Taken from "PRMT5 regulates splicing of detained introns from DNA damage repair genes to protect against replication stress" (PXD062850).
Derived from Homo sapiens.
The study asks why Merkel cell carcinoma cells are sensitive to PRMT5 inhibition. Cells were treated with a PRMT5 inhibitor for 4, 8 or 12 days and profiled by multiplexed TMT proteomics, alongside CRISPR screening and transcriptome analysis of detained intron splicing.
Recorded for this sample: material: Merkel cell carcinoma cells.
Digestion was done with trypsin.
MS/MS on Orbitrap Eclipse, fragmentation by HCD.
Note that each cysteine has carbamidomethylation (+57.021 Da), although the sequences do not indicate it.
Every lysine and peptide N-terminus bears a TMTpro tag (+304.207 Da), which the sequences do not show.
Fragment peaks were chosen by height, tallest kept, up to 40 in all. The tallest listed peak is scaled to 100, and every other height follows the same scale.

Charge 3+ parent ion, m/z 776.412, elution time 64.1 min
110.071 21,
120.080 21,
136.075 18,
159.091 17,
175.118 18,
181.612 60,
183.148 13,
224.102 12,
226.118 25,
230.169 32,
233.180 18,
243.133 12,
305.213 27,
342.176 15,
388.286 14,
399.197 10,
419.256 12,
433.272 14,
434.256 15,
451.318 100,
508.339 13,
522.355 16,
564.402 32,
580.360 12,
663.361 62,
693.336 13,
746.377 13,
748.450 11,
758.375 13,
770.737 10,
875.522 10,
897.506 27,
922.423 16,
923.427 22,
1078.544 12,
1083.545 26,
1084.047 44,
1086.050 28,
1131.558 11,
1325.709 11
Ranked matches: unassigned
Precursor neutral mass: 2326.214 Da